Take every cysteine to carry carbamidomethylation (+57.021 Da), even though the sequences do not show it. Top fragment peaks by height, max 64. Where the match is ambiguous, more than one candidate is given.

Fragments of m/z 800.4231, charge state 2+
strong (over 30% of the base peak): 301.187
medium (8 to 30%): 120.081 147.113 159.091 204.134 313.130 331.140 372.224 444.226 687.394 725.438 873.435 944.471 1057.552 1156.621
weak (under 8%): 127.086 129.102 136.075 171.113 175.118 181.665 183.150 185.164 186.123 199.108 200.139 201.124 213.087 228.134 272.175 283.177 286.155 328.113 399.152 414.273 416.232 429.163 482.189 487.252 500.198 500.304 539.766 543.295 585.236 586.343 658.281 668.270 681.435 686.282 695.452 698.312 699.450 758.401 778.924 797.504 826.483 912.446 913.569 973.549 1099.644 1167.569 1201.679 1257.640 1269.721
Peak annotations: y(3) = 301.187; y(11) = 1057.552; y(10) = 944.471; b(3)-H2O = 313.130; Imm-W = 159.091; b(4) = 444.226; y(12) = 1156.621; y(2) = 204.134; y(9) = 873.435; y(4) = 372.224; b(3) = 331.140; y(1) = 147.113; y(1)-H2O = 129.102; y(5) = 487.252; b(5) = 543.295; y(3)-H2O = 283.177; y(2)-H2O = 186.123; y(8) = 758.401; a(4) = 416.232; int(TV) = 201.124; y(13) = 1269.721
Call: GSWLVLADATVDAPGK [confident, 99%]
Molecular formula: C72H114N18O23 | Theoretical neutral mass: 1598.8304 Da | Precursor mass error: +0.8 ppm | Cleavages seen: 11 of 15 | Measured neutral mass: 1598.832 Da | Order not fixed by the main ion series: G1-W3, A9-V11

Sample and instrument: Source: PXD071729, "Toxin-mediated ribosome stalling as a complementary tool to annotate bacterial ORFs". Sample source (organism): Mycobacterium tuberculosis H37Rv. Peptides were produced with trypsin as the protease. Data acquired on Orbitrap Eclipse.